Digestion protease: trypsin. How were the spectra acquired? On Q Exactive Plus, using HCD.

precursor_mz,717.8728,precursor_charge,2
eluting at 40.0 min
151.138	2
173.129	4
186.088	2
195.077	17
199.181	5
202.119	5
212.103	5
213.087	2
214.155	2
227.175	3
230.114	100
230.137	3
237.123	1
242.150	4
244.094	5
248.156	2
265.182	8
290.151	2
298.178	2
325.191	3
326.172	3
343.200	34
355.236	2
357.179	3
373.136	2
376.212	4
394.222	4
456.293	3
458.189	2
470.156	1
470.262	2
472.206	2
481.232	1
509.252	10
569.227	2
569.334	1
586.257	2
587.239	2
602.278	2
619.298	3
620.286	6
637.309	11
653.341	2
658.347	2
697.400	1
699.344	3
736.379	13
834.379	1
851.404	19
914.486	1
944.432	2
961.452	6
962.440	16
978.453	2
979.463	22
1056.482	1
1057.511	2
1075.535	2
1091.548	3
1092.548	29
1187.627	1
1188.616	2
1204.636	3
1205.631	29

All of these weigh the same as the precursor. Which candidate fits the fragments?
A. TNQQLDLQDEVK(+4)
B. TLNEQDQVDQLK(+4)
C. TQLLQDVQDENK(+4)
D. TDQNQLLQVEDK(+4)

Option C. b and y ions matched to peaks: 3 for A, 1 for B, 12 for C and 2 for D.

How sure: very high, 99%
What each peak is: y1 = 151.14, y2 = 265.18, y3 = 394.22, y4 = 509.25, y5 = 637.31, y6 = 736.38, y7 = 851.40, y8 = 979.46, y9 = 1092.55, y10 = 1205.63, b2 = 230.11, b3 = 343.20, y2-NH3 = 248.16, y3-H2O = 376.21, y5-H2O = 619.30, y5-NH3 = 620.29, y7-NH3 = 834.38, y8-H2O = 961.45, y8-NH3 = 962.44, y8-H2O 2+ = 481.23, y10-H2O = 1187.63, y10-NH3 = 1188.62, y11-H2O 2+ = 658.35, b2-H2O = 212.10, b2-NH3 = 213.09, b3-H2O = 325.19, b3-NH3 = 326.17, a2 = 202.12, internal LL-CO = 199.18, internal QL-CO = 214.16, internal LL = 227.18, internal QL = 242.15, internal QD = 244.09, internal QLL = 355.24, internal LQD = 357.18, internal QDE = 373.14, internal DVQD = 458.19, internal LLQD = 470.26, internal VQDE = 472.21